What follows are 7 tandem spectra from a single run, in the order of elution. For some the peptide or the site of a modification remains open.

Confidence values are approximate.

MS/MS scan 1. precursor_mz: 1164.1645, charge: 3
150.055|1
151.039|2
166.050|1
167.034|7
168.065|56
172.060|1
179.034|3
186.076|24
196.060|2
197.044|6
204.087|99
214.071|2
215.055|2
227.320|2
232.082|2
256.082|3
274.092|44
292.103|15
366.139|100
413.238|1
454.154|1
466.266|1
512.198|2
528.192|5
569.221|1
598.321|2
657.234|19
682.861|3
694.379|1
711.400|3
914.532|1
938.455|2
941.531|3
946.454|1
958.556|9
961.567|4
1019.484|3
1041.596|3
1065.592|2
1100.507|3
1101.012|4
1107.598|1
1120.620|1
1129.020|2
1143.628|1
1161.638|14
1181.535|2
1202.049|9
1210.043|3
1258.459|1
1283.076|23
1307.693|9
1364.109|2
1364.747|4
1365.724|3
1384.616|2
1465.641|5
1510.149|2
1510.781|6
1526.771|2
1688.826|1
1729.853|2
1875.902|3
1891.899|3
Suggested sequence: TPLTANITK with an N-glycan of about 2530 Da, composition not settled, taking the precursor as the M+2 isotope peak (confidence 0.90)
Fragment annotation: 413.24: b4, 598.32: b6, 711.40: b7, 466.27: b5-H2O, 694.38: b7-NH3, 168.07: HexNAc-2H2O oxonium, 186.08: HexNAc-H2O oxonium, 204.09: HexNAc oxonium, 274.09: NeuAc-H2O oxonium, 292.10: NeuAc oxonium, 366.14: HexHexNAc oxonium, 512.20: HexHexNAcFuc oxonium, 528.19: Hex2HexNAc oxonium, 657.23: HexHexNAcNeuAc oxonium, 682.86: Y2 2+, 958.56: Y0, 1161.64: Y1, 1307.69: Y1+Fuc, 1510.78: Y2+Fuc, 1526.77: Y3, 1688.83: Y4

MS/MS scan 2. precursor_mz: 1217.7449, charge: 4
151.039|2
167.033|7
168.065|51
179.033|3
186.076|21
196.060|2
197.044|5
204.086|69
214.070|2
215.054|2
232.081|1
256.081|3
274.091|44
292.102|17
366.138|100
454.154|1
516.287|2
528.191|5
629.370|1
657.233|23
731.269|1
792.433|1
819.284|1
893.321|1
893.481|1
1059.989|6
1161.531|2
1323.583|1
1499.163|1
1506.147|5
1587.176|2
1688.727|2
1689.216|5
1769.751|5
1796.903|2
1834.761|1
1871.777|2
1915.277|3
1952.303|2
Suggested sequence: QDQC[Carbamidomethyl]IYNTTYLNVQR carrying about 2952 Da of N-glycan of unsettled composition (confidence 0.90)
Fragment annotation: 516.29: y4, 629.37: y5, 792.43: y6, 893.48: y7, 168.07: HexNAc-2H2O oxonium, 186.08: HexNAc-H2O oxonium, 204.09: HexNAc oxonium, 274.09: NeuAc-H2O oxonium, 292.10: NeuAc oxonium, 366.14: HexHexNAc oxonium, 528.19: Hex2HexNAc oxonium, 657.23: HexHexNAcNeuAc oxonium, 1059.99: Y1 2+, 1161.53: Y2 2+, 1323.58: Y4 2+

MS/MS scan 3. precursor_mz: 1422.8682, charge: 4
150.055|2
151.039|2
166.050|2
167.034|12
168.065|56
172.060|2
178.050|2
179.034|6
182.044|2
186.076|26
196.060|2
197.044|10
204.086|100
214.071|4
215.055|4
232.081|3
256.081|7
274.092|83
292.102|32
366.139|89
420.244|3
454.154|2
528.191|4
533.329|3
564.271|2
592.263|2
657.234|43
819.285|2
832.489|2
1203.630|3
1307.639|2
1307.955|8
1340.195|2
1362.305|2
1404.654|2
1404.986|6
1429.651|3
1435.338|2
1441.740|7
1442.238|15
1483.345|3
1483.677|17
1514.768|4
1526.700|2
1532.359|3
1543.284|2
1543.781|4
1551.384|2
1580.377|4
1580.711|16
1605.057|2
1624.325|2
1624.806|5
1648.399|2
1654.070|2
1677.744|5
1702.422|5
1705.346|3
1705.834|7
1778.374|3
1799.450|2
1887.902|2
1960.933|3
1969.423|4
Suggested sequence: MVSHHN[Glycan:HexNAc5Hex6Fuc1NeuAc3]LTTGATLINEQWLLTTAK at M+2 (confidence 0.90)
Order not fixed by the main ion series: M1-H5, N6-I14, N15-Q17, W18-L19, T21-K24
Fragment annotation: 420.24: y4, 533.33: y5, 832.49: y7, 1203.63: y10, 592.26: b5, 564.27: a5, 168.07: HexNAc-2H2O oxonium, 186.08: HexNAc-H2O oxonium, 204.09: HexNAc oxonium, 274.09: NeuAc-H2O oxonium, 292.10: NeuAc oxonium, 366.14: HexHexNAc oxonium, 528.19: Hex2HexNAc oxonium, 657.23: HexHexNAcNeuAc oxonium, 1340.20: Y0 2+, 1441.74: Y1 2+, 1514.77: Y1+Fuc 2+, 1543.28: Y2 2+, 1442.24: Y1 2+ isotope, 1543.78: Y2 2+ isotope

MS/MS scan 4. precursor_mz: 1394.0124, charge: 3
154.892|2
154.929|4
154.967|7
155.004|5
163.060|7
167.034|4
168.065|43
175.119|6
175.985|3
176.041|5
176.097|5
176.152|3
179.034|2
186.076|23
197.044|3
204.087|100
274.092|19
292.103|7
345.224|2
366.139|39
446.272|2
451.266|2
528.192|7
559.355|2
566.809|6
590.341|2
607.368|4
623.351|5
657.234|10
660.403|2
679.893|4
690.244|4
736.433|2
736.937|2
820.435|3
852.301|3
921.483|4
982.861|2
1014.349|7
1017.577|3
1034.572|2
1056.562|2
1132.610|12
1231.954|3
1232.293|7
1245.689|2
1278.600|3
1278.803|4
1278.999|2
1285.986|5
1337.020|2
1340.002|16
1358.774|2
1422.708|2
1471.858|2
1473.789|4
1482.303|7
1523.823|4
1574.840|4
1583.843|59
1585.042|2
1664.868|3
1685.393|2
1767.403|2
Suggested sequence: LSLHRPALEDLLLGSEANLTC[Carbamidomethyl]TLTGLR carrying about 1216 Da of N-glycan of unsettled composition (confidence 0.90)
Fragment annotation: 175.12: y1, 345.22: y3, 446.27: y4, 559.36: y5, 660.40: y6, 820.44: y7, 921.48: y8, 1034.57: y9, 451.27: b4, 607.37: b5, 1017.58: b9, 1132.61: b10, 566.81: b10 2+, 1245.69: b11, 623.35: b11 2+, 1358.77: b12, 679.89: b12 2+, 1471.86: b13, 736.43: b13 2+, 590.34: b5-NH3, 168.07: HexNAc-2H2O oxonium, 186.08: HexNAc-H2O oxonium, 204.09: HexNAc oxonium, 366.14: HexHexNAc oxonium, 528.19: Hex2HexNAc oxonium, 1231.95: Y4 3+, 1285.99: Y5 3+, 1482.30: Y0 2+, 1583.84: Y1 2+, 1685.39: Y2 2+, 736.94: b13 2+ isotope, 1232.29: Y4 3+ isotope

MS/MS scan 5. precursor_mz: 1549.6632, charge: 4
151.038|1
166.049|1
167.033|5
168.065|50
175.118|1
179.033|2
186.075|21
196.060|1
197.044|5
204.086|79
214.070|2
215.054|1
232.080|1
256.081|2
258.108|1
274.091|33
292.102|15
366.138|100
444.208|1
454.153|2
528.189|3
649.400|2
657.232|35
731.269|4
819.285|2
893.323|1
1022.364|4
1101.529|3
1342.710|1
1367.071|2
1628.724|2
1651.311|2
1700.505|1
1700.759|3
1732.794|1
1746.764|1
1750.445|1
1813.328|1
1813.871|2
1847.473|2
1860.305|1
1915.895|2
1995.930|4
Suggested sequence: unknown

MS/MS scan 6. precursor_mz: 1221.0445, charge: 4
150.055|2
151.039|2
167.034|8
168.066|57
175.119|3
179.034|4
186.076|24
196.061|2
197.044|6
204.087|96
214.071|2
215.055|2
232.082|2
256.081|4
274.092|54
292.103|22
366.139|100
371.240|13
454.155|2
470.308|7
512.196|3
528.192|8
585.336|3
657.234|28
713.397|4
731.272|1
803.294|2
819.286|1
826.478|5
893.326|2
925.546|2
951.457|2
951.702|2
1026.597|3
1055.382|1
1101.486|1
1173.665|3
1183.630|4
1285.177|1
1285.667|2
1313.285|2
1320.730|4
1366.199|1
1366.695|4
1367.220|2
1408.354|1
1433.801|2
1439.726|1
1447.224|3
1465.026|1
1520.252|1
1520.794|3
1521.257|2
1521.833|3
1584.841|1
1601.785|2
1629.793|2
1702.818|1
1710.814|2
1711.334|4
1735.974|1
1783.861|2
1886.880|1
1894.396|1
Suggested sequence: VSN[Glycan:HexNAc5Hex6Fuc1NeuAc2]QTLSLFFTVLQDVPVR at M+2 (confidence 0.90)
Order not fixed by the main ion series: V1-L8, P17-V18
Fragment annotation: 175.12: y1, 371.24: y3, 470.31: y4, 585.34: y5, 713.40: y6, 826.48: y7, 925.55: y8, 1026.60: y9, 1173.67: y10, 1320.73: y11, 168.07: HexNAc-2H2O oxonium, 186.08: HexNAc-H2O oxonium, 204.09: HexNAc oxonium, 274.09: NeuAc-H2O oxonium, 292.10: NeuAc oxonium, 366.14: HexHexNAc oxonium, 512.20: HexHexNAcFuc oxonium, 528.19: Hex2HexNAc oxonium, 657.23: HexHexNAcNeuAc oxonium, 1183.63: Y1 2+, 1285.18: Y2 2+, 1366.20: Y3 2+, 1447.22: Y4 2+, 1366.70: Y3 2+ isotope

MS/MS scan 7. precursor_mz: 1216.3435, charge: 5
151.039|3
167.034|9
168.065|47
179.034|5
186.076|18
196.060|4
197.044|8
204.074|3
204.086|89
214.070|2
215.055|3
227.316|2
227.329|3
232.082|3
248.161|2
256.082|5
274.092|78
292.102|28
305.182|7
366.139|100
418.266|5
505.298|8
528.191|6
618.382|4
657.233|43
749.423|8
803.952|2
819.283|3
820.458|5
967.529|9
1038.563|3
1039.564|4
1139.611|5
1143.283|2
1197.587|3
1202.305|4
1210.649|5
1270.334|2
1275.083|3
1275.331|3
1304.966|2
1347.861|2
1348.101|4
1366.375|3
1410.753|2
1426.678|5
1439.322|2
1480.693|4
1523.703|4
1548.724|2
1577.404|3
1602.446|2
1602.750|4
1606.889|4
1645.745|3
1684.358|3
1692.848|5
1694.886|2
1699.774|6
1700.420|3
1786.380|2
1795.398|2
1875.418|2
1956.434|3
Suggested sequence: QLAHQSN[Glycan:HexNAc5Hex8NeuAc2]STNIFFSPVSIATAFAMLSLGTK at M+2 (confidence 0.90)
Order not fixed by the main ion series: Q1-S14, P15-V16, S17-I18, T29-K30
Fragment annotation: 248.16: y2, 305.18: y3, 418.27: y4, 505.30: y5, 618.38: y6, 749.42: y7, 820.46: y8, 967.53: y9, 1038.56: y10, 1139.61: y11, 1210.65: y12, 1410.75: y14, 1606.89: y16, 803.95: y16 2+, 168.07: HexNAc-2H2O oxonium, 186.08: HexNAc-H2O oxonium, 204.09: HexNAc oxonium, 274.09: NeuAc-H2O oxonium, 292.10: NeuAc oxonium, 366.14: HexHexNAc oxonium, 528.19: Hex2HexNAc oxonium, 657.23: HexHexNAcNeuAc oxonium, 1692.85: Y1 2+, 1875.42: Y3 2+, 1039.56: y10 isotope

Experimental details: Sample details: material: plasma. The digesting enzyme was trypsin. The fragmentation method was HCD.